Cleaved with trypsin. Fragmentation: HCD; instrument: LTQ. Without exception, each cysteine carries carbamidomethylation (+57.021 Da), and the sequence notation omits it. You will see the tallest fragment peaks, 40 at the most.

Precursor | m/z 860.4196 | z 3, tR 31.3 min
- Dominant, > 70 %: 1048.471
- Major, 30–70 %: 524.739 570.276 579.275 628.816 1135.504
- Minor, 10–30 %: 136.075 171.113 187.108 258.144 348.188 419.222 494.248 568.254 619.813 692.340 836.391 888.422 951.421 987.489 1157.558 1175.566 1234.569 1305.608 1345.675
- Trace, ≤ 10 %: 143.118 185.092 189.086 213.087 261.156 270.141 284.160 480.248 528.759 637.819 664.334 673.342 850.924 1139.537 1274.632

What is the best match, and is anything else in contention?
1. STLAGHTGYVSTVAVSPDGSLCASGGK, probability 99%

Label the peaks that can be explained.
- 136.075: immonium Y
- 143.118: internal-VA-CO
- 171.113: internal-VA
- 185.092: internal-SP
- 187.108: y2-NH3+
- 189.086: b2+
- 213.087: internal-PD
- 258.144: internal-AVS
- 261.156: y3+
- 284.160: b3-H2O+
- 348.188: y4+
- 419.222: y5+
- 494.248: b10++
- 524.739: y11++
- 528.759: b11-H2O++
- 568.254: y12++
- 579.275: b12-H2O++
- 628.816: b13-H2O++
- 637.819: b13++
- 664.334: b14-H2O++
- 673.342: b14++
- 692.340: y7+
- 836.391: y9+
- 888.422: b9+
- 951.421: y10+
- 987.489: b10+
- 1048.471: y11+
- 1135.504: y12+
- 1139.537: y24++
- 1157.558: b12-H2O+
- 1175.566: b12+
- 1234.569: y13+
- 1274.632: b13+
- 1305.608: y14+
- 1345.675: b14+

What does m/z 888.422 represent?
m/z 888.422 is b9+: the first 9 residues (STLAGHTGY), charge 1+.

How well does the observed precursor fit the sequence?
m/z (calc) = 860.4184; error = +1.4 ppm.

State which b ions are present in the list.
b2, b9, b10, b12, b13 and b14.

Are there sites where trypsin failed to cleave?
Count: 0.